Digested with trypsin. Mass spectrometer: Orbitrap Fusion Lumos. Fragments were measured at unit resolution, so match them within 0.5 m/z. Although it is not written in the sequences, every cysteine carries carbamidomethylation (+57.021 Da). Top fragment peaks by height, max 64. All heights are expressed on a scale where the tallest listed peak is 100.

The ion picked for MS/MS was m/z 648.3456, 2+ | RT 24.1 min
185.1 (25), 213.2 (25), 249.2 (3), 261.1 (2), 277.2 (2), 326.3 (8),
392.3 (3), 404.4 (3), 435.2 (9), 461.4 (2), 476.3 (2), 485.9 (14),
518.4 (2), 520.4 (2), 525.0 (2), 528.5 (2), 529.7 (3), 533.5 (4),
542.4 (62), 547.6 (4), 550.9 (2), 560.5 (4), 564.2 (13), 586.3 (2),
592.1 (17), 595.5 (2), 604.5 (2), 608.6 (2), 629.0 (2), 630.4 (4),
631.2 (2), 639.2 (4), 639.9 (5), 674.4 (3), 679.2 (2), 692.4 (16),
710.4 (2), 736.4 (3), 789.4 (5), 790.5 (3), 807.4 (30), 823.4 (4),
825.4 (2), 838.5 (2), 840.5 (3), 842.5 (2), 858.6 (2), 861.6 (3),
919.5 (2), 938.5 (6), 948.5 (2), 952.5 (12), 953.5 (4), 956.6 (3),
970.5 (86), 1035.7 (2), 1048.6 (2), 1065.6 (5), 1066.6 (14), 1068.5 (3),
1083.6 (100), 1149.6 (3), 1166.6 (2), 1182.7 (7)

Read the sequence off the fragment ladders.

The precursor at m/z 648.3456, charge 2+, has a neutral mass of 1294.677 Da.

y ladder, starting at 19.018 for water plus a proton, read from the C-terminus:
y ion 435.2: +416.2 = residues not identified by this step
y ion 564.2: +129.0 = E
y ion 692.4: +128.2 = K/Q
y ion 807.4: +115.0 = D
y ion 970.5: +163.1 = Y
y ion 1083.6: +113.1 = L/I
y ion 1182.7: +99.1 = V
Gap between the last y ion and the whole peptide (MH+): 113.0 = L/I

With a proton (1.007) as the starting point, the b ladder from the N-terminus reads:
b2 213.2: +212.2 = possibly D + P, or L/I + V (order not shown)
b3 326.3: +113.1 = L/I
b5 604.5: +278.2 = possibly D + Y, or F + M, or M + M(+15.99) (order not shown)
b7 861.6: +257.1 = possibly A + W, or C(+57.02) + P, or E + K/Q, or R + T (order not shown)
b8 948.5: +86.9 = S
b10 1149.6: +201.1 = possibly N + S (order not shown)
The gap from the last b ion to the whole peptide (MH+, less water) is 128.1, which corresponds to K/Q

Reading, N- to C-terminus: LVLYD(K/Q)ES(201.1 Da)(K/Q) (unresolved stretches are given as masses). Mass does not tell L from I, so L stands for either.

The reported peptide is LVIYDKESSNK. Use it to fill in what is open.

Gap 201.1 -> SN (201.075)
Total: 1294.677 Da calculated, 1294.677 Da from the precursor.

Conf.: 0.99
What each peak is:
  435.2 y4
  564.2 y5
  692.4 y6
  807.4 y7
  404.4 y7++
  970.5 y8
  485.9 y8++
  1083.6 y9
  542.4 y9++
  1182.7 y10
  592.1 y10++
  213.2 b2
  326.3 b3
  604.5 b5
  861.6 b7
  948.5 b8
  1149.6 b10
  674.4 y6-H2O
  789.4 y7-H2O
  952.5 y8-H2O
  1065.6 y9-H2O
  1066.6 y9-NH3
  185.1 a2
  461.4 a4
  790.5 y7-H2O M+1